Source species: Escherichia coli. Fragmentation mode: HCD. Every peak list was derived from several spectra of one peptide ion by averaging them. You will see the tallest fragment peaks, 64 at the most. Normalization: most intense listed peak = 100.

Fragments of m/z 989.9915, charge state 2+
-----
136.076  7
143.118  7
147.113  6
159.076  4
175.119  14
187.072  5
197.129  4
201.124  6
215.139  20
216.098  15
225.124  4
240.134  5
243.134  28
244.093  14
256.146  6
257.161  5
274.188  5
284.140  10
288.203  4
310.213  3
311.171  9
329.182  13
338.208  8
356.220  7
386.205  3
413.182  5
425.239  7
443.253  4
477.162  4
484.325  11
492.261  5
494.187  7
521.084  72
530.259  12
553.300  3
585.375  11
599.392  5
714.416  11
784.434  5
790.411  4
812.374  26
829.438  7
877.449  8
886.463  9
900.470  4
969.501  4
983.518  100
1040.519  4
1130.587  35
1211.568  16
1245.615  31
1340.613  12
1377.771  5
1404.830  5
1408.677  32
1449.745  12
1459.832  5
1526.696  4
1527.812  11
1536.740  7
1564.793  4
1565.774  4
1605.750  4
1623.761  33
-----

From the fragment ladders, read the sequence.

The precursor at m/z 989.9915 with charge 2+ has a neutral mass of 1977.968 Da.

From a start of water plus a proton (19.018), the y ions read from the C-terminal end:
y1 175.119: +156.101 = R
y2 274.188: +99.069 = V
y4 484.325: +210.137 = a gap that may be L/I + P (this step gives no order)
y5 585.375: +101.050 = T
y6 714.416: +129.041 = maybe E
y7 829.438: +115.022 = D
y8 886.463: +57.025 = G
y9 983.518: +97.055 = P
y10 1130.587: +147.069 = F
y11 1245.615: +115.028 = D
y12 1408.677: +163.062 = Y
y13 1536.740: +128.063 = Q
y14 1623.761: +87.021 = S
From the final y ion to the full peptide (MH+): 355.21 = a gap, not read here

b series, N-terminal end first, starting from the mass of a proton (1.007):
b2 243.134: +242.127 = a gap that may be E + L/I, or K + N (this step gives no order)
b3 356.220: +113.086 = L/I
b4 443.253: +87.033 = S

From these steps alone: <gap 242.127>LSQYDFPGD<gap 129.041>T<gap 210.137>VR. Each L may be isoleucine.

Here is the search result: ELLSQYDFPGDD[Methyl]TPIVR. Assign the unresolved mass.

242.127 Da is EL, whose residues add up to 242.127.
129.041 Da is D[Methyl], whose residues add up to 129.043.
210.137 Da is PI, whose residues add up to 210.137.
Whole peptide: calculated 1977.968 Da, measured 1977.968.

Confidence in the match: 0.95
Peak identities: 983.518 = y9 | 1130.587 = y10 | 1623.761 = y14 | 1408.677 = y12 | 1245.615 = y11 | 243.134 = b2 | 215.139 = a2 | 216.098 = int SQ | 175.119 = y1 | 329.182 = int LSQ | 585.375 = y5 | 484.325 = y4 | 714.416 = y6 | 886.463 = y8 | 311.171 = int LSQ-H2O | 338.208 = b3-H2O | 829.438 = y7 | 136.076 = imm. Y | 425.239 = b4-H2O | 356.220 = b3 | 1536.740 = y13 | 494.187 = int SQYD | 201.124 = int LS | 274.188 = y2 | 492.261 = y9++ | 257.161 = y2-NH3 | 225.124 = b2-H2O | 1605.750 = y14-H2O | 443.253 = b4 | 310.213 = int PIV | 553.300 = b5-H2O